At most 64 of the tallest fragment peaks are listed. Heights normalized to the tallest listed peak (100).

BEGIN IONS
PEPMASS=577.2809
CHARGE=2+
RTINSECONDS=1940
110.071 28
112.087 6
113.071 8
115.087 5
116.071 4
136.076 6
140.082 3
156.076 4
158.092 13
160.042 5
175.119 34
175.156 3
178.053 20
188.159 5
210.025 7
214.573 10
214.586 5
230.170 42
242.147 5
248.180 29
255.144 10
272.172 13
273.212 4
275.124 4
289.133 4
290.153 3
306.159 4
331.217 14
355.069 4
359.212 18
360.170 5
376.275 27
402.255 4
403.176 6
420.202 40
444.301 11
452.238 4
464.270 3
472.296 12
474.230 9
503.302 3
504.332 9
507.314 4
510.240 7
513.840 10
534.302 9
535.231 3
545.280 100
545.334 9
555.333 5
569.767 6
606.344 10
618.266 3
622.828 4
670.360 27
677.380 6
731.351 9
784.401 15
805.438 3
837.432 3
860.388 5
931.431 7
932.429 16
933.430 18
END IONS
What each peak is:
- y1 +R, 175.119
- y2 +M, 306.159
- y3 +N, 420.202
- y4 +D, 535.231
- b1 +(+229.16)-E, 359.212
- b2 +L, 472.296
- y1-NH3, 158.092
- y2-NH3, 289.133
- y3-NH3, 403.176
- y5-CH4SO, 618.266
- y6-CH4SO, 731.351
- b3-CH4SO, 555.333
- b4-CH4SO, 670.360
- b5-CH4SO, 784.401
- a1, 331.217
- a2, 444.301
- precursor-CH4SO²⁺, 545.280
- R-NH3 immonium, 112.087
- whole tag, 230.170
What it could be:
  (+229.16)-ELM(+15.99)DNMR | 99%
Formula: C43[13C]4H81N12[15N]O16S2 | Calculated monoisotopic mass: 1152.5470 Da | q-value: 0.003 | Stretches of unproven order: none

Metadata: Proteins were cut into peptides with trypsin.